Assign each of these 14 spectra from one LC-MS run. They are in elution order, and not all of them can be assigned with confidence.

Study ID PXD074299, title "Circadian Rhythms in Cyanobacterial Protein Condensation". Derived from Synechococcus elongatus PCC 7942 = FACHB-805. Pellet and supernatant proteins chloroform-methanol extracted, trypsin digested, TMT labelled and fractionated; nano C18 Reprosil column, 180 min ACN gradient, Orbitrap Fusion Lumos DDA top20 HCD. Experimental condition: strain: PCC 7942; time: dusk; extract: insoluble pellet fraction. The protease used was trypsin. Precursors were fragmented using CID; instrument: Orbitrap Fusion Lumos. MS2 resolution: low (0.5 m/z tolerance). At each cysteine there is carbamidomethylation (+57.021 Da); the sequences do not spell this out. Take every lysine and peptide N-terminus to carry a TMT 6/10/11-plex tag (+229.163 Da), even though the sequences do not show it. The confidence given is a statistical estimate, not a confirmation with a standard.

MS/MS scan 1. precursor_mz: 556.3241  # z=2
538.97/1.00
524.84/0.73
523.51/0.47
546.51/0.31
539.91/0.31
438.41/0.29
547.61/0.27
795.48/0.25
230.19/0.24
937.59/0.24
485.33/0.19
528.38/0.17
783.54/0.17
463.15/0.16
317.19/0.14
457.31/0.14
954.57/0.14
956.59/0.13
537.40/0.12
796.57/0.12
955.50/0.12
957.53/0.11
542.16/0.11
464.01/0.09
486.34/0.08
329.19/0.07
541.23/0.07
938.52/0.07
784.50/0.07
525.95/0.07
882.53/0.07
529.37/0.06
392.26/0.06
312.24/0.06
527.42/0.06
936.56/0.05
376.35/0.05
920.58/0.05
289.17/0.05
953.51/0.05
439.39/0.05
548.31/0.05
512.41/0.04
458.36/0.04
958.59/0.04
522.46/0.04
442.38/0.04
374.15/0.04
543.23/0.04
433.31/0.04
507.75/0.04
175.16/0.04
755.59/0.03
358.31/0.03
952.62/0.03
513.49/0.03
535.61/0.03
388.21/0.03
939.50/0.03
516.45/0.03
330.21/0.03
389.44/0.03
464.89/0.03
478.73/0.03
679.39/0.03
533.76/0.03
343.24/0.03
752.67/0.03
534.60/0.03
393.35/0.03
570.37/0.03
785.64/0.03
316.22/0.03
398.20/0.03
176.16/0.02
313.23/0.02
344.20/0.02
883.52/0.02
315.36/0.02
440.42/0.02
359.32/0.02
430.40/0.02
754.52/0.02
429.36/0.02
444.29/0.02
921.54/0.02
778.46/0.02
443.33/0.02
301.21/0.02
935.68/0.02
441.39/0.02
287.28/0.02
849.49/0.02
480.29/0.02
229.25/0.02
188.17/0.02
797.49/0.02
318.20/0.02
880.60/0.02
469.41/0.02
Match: SPQLQPGR
Certainty: confident
Formula: C45[13C]4H83N14[15N]O14
Annotation:
795.48,y7
937.59,b7
783.54,b5
317.19,b1
457.31,y4
796.57,y7 isotope
329.19,y3
938.52,b7 isotope
784.50,b5 isotope
312.24,y3-NH3
920.58,b7-NH3
289.17,a1
458.36,y4 isotope
175.16,y1
570.37,y5
921.54,b7-NH3 isotope
778.46,y7-NH3
880.60,b6

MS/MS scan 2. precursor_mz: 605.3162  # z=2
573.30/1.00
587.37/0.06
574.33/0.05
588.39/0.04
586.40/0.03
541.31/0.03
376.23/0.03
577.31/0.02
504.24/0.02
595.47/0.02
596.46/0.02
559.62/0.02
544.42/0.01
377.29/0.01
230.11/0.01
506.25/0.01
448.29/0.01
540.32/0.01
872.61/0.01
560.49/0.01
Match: M[+15.9949]AANPAAYR
Certainty: probable
Formula: C49[13C]4H85N14[15N]O15S
Annotation:
577.31,y5

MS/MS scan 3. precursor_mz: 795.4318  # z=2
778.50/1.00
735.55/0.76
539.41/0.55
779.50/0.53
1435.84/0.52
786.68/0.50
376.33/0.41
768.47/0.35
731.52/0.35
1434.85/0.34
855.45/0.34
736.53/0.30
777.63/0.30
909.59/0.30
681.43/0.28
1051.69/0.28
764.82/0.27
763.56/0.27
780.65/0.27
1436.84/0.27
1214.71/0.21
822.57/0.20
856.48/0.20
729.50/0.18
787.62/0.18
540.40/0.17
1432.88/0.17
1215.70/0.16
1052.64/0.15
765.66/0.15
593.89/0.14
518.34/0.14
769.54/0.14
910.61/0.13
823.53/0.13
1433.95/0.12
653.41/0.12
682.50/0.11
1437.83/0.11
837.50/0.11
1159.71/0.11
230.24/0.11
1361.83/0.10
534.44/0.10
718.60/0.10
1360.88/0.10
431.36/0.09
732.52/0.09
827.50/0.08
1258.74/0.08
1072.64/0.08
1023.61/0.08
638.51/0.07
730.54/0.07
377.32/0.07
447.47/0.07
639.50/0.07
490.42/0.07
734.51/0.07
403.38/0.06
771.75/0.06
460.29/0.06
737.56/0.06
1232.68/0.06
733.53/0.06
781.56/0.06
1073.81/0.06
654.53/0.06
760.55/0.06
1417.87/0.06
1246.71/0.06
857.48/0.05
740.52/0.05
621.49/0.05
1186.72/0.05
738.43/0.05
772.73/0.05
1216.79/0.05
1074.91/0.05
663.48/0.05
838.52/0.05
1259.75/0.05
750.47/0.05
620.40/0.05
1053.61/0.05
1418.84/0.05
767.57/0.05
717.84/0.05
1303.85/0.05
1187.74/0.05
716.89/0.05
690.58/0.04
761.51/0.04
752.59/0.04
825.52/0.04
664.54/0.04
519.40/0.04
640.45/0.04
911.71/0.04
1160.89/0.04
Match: GGSSYSSPVYK
Certainty: confident
Formula: C66[13C]8H114N14[15N]2O22
Annotation:
735.55,y4
539.41,y2
786.68,prec-H2O++
376.33,y1
768.47,b6
855.45,b7
736.53,y4 isotope
909.59,y6
681.43,b5
1051.69,b9
1214.71,b10
822.57,y5
856.48,b7 isotope
540.40,y2 isotope
1215.70,b10 isotope
1052.64,b9 isotope
518.34,b4
769.54,b6 isotope
910.61,y6 isotope
823.53,y5 isotope
653.41,a5
682.50,b5 isotope
837.50,b7-H2O
1159.71,y8
718.60,y4-NH3
431.36,b3
827.50,a7
1072.64,y7
1023.61,a9
638.51,y3
377.32,y1 isotope
490.42,a4
403.38,a3
1073.81,y7 isotope
1246.71,y9
740.52,a6
621.49,y3-NH3
1186.72,a10
663.48,b5-H2O
838.52,b7-H2O isotope
750.47,b6-H2O
620.40,y3-H2O
1303.85,y10
519.40,b4 isotope
1160.89,y8 isotope

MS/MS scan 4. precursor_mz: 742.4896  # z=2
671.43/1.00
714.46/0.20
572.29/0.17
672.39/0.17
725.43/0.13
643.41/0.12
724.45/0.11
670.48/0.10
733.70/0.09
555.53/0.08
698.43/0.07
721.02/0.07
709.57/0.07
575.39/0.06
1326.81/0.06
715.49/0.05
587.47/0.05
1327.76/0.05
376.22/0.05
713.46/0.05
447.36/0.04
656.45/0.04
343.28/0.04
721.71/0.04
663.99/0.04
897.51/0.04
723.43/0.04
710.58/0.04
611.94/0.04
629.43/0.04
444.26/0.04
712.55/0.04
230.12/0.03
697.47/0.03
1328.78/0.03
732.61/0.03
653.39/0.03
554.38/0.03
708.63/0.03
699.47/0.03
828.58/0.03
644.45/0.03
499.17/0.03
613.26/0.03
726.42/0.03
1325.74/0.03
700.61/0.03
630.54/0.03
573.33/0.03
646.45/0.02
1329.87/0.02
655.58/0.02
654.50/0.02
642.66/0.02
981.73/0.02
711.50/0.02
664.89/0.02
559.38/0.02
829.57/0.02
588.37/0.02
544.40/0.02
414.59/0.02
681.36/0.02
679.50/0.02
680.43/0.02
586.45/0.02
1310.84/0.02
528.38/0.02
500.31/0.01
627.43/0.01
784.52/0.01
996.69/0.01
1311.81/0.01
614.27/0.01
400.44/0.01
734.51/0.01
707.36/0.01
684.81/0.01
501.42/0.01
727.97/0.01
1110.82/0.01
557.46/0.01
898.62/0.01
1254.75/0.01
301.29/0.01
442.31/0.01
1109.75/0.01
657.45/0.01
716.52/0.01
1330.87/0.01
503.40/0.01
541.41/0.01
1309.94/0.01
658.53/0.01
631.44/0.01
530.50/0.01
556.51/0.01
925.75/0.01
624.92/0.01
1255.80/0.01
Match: KIQPALISR
Certainty: probable
Formula: C62[13C]8H124N16[15N]2O16
Annotation:
733.70,prec-H2O++
587.47,b1
656.45,y6
897.51,y8
828.58,b3
829.57,b3 isotope
588.37,b1 isotope
898.62,y8 isotope
657.45,y6 isotope

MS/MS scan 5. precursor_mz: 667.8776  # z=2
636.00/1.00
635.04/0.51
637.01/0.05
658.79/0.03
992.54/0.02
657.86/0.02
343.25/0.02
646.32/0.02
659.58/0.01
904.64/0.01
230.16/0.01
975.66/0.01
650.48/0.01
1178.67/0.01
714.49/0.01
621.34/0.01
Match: LMM[+15.9949]GLLAGQR
Certainty: possible
Next best: LM[+15.9949]MGLLAGQR, possible
The doubt is over which residue is modified.
Annotation for the first candidate:
658.79,prec-H2O++
992.54,y9
904.64,b6
975.66,b7
621.34,b3

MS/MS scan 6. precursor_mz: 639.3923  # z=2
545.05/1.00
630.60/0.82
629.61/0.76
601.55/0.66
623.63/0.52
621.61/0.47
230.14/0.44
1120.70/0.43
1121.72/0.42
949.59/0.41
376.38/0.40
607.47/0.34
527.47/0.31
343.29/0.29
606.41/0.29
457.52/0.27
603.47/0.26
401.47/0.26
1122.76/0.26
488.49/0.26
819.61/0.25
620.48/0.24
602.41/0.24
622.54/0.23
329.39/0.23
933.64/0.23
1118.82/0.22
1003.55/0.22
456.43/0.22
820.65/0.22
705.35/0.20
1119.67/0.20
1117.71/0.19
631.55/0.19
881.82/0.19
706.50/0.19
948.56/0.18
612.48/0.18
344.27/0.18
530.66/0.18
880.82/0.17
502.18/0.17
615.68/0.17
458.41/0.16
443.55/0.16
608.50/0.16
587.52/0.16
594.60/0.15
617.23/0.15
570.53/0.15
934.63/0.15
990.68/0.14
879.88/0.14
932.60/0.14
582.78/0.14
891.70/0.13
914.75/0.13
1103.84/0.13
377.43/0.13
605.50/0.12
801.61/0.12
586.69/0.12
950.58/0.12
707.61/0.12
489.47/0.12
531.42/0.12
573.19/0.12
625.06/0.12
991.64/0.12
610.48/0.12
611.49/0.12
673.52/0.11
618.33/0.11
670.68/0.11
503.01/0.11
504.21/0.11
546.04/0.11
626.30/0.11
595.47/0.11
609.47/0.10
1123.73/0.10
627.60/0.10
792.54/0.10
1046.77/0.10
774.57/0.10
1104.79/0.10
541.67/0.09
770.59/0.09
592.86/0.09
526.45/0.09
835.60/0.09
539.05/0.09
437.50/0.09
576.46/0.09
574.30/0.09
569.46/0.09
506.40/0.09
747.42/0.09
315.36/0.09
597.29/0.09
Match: VNYVSVVLR
Certainty: probable
Formula: C56[13C]4H101N14[15N]O15
Annotation:
630.60,prec-H2O++
949.59,y8
606.41,b3
329.39,b1
705.35,b4
990.68,b7
891.70,b6
1103.84,b8
950.58,y8 isotope
792.54,b5
774.57,b5-H2O
1104.79,b8 isotope
835.60,y7

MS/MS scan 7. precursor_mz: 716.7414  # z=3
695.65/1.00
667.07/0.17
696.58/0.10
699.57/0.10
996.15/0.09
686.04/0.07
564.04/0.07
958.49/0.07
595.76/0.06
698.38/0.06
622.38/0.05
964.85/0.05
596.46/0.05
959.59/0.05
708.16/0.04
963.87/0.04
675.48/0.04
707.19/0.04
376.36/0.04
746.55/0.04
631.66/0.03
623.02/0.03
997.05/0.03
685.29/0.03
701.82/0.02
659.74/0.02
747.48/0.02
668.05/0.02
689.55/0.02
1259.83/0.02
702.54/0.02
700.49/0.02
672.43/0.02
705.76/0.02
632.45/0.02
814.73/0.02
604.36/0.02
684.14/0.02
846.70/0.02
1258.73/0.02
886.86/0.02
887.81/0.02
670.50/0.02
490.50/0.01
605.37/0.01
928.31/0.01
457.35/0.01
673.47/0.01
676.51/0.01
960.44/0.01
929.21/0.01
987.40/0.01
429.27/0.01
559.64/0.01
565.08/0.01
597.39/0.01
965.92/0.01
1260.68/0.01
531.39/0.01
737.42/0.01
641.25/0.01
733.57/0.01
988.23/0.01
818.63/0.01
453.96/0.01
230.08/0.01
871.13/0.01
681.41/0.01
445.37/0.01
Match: GGLFAAPDFYM[+15.9949]KK
Certainty: probable
Formula: C93[13C]12H161N18[15N]3O24S
Annotation:
699.57,b11-H2O++
958.49,b8
959.59,b8 isotope
675.48,b5
376.36,y1
746.55,b6
701.82,y7++
747.48,b6 isotope
676.51,b5 isotope

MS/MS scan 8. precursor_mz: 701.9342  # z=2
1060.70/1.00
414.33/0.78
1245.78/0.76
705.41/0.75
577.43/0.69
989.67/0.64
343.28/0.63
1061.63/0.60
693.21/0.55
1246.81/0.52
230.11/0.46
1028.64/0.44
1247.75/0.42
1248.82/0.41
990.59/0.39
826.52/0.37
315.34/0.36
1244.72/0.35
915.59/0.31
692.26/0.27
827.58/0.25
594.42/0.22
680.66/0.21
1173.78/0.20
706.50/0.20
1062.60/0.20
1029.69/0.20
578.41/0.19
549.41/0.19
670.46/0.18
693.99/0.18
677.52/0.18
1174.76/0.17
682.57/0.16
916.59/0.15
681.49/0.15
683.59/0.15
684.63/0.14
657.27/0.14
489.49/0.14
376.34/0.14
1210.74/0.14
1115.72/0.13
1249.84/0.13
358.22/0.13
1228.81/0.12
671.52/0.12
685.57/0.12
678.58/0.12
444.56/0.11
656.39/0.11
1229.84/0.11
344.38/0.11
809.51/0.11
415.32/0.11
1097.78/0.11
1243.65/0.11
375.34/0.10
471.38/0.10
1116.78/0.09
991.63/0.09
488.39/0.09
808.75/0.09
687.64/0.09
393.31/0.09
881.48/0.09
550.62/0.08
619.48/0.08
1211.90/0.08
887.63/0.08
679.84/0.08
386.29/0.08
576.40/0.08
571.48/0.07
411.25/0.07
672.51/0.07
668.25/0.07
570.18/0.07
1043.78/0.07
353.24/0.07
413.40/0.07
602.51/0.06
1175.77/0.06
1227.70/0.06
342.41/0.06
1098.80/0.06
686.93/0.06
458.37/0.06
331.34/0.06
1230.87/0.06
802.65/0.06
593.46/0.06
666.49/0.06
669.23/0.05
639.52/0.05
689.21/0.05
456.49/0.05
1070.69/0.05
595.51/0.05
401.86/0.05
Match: LAYQPIISLR
Certainty: confident
Formula: C63[13C]4H112N15[15N]O16
Annotation:
1060.70,y9
414.33,b2
705.41,b4
577.43,b3
989.67,y8
343.28,b1
1061.63,y9 isotope
693.21,prec-H2O++
1028.64,b7
990.59,y8 isotope
826.52,y7
315.34,a1
915.59,b6
827.58,y7 isotope
706.50,b4 isotope
1029.69,b7 isotope
578.41,b3 isotope
549.41,a3
677.52,a4
916.59,b6 isotope
1210.74,b9-H2O
1115.72,b8
358.22,y3-NH3
1228.81,b9
1229.84,b9 isotope
809.51,y7-NH3
415.32,b2 isotope
1097.78,b8-H2O
375.34,y3
1116.78,b8 isotope
488.39,y4
1211.90,b9-H2O isotope
887.63,a6
386.29,a2

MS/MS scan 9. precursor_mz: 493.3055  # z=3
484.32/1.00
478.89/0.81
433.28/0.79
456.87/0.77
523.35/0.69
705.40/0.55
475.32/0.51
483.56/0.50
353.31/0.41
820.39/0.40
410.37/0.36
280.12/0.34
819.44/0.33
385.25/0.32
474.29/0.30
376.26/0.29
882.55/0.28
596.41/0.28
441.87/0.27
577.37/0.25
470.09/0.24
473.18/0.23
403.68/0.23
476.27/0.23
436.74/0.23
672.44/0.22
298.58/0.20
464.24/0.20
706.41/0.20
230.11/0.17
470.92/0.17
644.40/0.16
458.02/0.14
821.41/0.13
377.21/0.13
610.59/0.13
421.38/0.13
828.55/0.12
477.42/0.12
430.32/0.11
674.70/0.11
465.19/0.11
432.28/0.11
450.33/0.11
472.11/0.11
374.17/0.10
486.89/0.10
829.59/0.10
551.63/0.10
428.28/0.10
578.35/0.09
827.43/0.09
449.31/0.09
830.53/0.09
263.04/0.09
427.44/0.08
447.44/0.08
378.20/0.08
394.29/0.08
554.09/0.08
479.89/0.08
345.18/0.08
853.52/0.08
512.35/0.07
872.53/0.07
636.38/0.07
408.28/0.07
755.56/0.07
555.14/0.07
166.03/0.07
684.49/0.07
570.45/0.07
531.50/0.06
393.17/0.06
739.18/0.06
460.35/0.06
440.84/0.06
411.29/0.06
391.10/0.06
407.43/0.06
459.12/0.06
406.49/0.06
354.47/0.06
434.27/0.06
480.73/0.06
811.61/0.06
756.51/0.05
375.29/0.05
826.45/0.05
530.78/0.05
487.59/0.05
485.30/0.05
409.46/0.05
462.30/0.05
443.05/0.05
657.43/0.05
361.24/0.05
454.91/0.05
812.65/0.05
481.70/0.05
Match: SLELPLYGK
Certainty: probable
Formula: C64[13C]8H118N12[15N]2O18
Annotation:
433.28,y2
523.35,b7++
385.25,b5++
376.26,y1
882.55,b6
596.41,y3
441.87,b6++
403.68,y5++
672.44,b4
430.32,b2
460.35,y6++
434.27,y2 isotope

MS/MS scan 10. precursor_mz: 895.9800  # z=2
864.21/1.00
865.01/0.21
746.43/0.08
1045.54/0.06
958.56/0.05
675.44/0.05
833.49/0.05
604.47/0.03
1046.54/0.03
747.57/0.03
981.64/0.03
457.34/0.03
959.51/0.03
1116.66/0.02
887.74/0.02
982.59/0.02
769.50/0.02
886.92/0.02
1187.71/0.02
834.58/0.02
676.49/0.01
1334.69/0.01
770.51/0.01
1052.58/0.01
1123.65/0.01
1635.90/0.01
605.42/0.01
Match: GGLFAAPDFYM[+15.9949]K
Certainty: probable
Formula: C79[13C]8H129N15[15N]2O21S
Annotation:
746.43,b6
1045.54,y6
958.56,b8
675.44,b5
833.49,y4
604.47,b4
1046.54,y6 isotope
747.57,b6 isotope
457.34,b3
959.51,b8 isotope
1116.66,y7
887.74,prec-NH3++
834.58,y4 isotope
676.49,b5 isotope
1334.69,y9
605.42,b4 isotope

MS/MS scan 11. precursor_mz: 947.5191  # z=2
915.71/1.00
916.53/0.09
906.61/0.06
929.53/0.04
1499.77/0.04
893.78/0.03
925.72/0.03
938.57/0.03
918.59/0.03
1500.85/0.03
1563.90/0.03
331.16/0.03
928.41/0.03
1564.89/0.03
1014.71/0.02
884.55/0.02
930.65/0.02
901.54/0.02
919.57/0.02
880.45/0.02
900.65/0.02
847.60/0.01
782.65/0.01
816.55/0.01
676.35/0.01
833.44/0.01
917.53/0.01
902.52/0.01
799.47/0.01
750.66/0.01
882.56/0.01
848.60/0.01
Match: TPLTCVIGM[+15.9949]SSTLLR
Certainty: probable
Formula: C78[13C]4H145N20[15N]O25S2
Annotation:
938.57,prec-H2O++
1563.90,y14
331.16,b1
1564.89,y14 isotope
1014.71,b7
884.55,b6-NH3
901.54,b6
676.35,y6
902.52,b6 isotope

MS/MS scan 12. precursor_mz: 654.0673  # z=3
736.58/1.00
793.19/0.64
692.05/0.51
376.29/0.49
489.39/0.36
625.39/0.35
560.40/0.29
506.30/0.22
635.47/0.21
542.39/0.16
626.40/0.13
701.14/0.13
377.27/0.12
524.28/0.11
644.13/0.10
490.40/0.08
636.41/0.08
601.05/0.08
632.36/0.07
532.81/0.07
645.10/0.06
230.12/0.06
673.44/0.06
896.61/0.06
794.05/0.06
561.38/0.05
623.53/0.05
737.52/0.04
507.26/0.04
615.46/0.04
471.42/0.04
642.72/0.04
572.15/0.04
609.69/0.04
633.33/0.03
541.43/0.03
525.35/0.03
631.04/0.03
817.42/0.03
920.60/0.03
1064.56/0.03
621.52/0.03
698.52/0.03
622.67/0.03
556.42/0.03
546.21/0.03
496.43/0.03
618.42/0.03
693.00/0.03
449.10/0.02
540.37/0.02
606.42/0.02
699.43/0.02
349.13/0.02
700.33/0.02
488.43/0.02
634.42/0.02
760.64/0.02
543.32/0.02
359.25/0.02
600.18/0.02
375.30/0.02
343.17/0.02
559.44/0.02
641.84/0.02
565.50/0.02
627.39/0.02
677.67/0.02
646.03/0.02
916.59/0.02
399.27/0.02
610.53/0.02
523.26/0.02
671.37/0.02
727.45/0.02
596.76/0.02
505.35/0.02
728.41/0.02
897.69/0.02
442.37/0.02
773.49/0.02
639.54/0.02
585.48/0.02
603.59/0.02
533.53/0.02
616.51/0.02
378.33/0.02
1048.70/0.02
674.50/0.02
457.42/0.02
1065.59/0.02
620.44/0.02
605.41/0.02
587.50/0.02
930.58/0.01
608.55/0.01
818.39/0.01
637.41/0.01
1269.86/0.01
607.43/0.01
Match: QIAIPFTEASLALK
Certainty: confident
Formula: C86[13C]8H156N18[15N]2O24
Annotation:
736.58,b12++
793.19,b13++
692.05,b11-H2O++
376.29,y1
489.39,y2
560.40,y3
635.47,b10-H2O++
542.39,b3
701.14,b11++ or y11-H2O++
377.27,y1 isotope
524.28,b3-H2O
490.40,y2 isotope
601.05,b9++
673.44,y4
561.38,y3 isotope
760.64,y5
543.32,b3 isotope
359.25,y1-NH3
565.50,b8++
674.50,y4 isotope

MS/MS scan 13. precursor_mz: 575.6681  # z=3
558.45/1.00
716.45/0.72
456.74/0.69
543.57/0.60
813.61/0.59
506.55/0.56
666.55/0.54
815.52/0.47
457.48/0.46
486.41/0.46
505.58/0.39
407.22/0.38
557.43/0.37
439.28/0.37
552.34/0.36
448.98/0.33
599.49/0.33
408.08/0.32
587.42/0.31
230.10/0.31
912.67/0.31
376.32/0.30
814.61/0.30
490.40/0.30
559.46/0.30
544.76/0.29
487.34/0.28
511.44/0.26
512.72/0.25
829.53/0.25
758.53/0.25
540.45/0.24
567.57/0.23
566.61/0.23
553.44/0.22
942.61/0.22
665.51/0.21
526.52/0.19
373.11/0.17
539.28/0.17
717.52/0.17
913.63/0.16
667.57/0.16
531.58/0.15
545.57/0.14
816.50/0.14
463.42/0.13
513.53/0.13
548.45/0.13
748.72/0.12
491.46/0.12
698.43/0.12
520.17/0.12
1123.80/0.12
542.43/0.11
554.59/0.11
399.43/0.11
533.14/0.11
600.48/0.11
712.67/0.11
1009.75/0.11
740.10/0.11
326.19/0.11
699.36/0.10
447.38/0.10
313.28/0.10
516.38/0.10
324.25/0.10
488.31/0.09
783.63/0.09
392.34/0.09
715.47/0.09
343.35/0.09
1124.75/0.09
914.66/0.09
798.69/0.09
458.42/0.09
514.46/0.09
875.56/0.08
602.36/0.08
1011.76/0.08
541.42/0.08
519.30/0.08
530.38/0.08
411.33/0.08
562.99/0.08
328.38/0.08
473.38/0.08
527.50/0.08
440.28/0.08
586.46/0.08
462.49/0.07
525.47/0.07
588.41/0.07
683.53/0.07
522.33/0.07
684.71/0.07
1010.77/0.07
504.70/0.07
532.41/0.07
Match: AIAGLQLINPFQPN
Certainty: probable
Formula: C77[13C]4H130N19[15N]O21
Annotation:
716.45,y6
457.48,a3
505.58,b8++ or y4
448.98,b7++
230.10,y2
829.53,y7
942.61,y8
717.52,y6 isotope
748.72,b12++
698.43,y6-H2O
1123.80,b9
542.43,b4
1009.75,b8
783.63,b6
1124.75,b9 isotope
602.36,y5
328.38,b5++
1010.77,b8 isotope

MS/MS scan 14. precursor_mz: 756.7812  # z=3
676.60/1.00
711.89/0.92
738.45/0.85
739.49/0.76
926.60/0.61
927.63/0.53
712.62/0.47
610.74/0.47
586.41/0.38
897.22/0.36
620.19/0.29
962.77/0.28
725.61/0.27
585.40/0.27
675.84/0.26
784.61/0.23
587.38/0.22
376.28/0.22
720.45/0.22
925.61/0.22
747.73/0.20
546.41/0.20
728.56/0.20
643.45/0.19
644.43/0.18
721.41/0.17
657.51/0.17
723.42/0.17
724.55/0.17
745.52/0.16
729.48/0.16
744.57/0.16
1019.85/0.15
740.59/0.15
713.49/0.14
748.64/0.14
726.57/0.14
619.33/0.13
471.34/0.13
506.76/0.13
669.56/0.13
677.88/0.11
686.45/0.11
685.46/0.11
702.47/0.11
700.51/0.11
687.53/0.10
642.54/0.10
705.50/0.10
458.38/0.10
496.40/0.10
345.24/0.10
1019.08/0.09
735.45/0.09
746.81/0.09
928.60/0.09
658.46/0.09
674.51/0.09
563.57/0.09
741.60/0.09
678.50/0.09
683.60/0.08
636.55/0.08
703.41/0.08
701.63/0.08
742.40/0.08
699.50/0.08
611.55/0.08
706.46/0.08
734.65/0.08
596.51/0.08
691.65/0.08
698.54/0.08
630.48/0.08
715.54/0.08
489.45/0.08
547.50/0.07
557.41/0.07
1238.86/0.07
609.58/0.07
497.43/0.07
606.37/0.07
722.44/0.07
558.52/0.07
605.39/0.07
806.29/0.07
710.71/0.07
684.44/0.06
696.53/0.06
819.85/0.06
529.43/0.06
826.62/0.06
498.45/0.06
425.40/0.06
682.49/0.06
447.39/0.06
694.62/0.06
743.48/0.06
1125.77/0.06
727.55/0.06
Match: GATQIVAAALQTNVATAILGR
Certainty: probable
Formula: C96[13C]4H175N28[15N]O30
Annotation:
962.77,b18++
784.61,b14++
677.88,b12++
700.51,b5
458.38,y4
345.24,y3
1019.08,b19++
563.57,b10++ or y11-H2O++
630.48,y6
529.43,y5
682.49,b5-H2O
1125.77,b10